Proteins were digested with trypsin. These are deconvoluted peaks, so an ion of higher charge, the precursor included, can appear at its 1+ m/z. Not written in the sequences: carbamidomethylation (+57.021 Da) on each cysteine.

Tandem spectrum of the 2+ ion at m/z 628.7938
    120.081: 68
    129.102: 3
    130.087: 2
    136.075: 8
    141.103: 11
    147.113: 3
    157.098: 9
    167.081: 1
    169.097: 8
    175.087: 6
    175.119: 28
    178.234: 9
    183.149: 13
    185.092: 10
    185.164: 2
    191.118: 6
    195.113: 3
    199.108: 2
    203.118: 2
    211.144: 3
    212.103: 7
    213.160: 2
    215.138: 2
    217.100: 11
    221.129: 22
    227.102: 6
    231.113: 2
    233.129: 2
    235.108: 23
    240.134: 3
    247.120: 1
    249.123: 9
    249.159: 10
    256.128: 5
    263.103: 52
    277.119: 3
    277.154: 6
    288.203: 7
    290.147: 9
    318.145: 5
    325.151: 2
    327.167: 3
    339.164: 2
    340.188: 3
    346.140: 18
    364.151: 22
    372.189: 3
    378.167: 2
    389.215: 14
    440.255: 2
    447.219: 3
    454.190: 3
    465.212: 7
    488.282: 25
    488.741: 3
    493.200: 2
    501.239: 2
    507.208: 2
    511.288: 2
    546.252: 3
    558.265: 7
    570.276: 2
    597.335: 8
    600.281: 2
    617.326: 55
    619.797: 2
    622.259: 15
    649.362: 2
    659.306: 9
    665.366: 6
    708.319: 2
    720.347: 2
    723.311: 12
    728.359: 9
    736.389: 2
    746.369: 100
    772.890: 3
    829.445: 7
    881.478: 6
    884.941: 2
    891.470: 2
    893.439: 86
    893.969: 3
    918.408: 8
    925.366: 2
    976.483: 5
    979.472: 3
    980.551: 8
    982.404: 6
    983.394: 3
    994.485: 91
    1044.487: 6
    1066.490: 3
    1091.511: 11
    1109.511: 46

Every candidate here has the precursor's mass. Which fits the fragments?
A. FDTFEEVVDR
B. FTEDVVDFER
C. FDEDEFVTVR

It's A: FDTFEEVVDR.

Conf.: 99%
Peak identities:
y6+ 746.369
y8+ 994.485
y7+ 893.439
immonium F 120.081
y5+ 617.326
b2+ 263.103
y9+ 1109.511
y1+ 175.119
y4+ 488.282
a2+ 235.108
internal TF-CO 221.129
b3+ 364.151
b3-H2O+ 346.140
y3+ 389.215
y9-H2O+ 1091.511
y6-H2O+ 728.359
y2+ 290.147
internal TF 249.123
y8-H2O+ 976.483
y8-H2O++ 488.741
internal FE 277.119
y9-H2O++ 546.252
y7++ 447.219
y3-NH3+ 372.189
internal TFEE 507.208
internal TFE 378.167
internal TF-H2O 231.113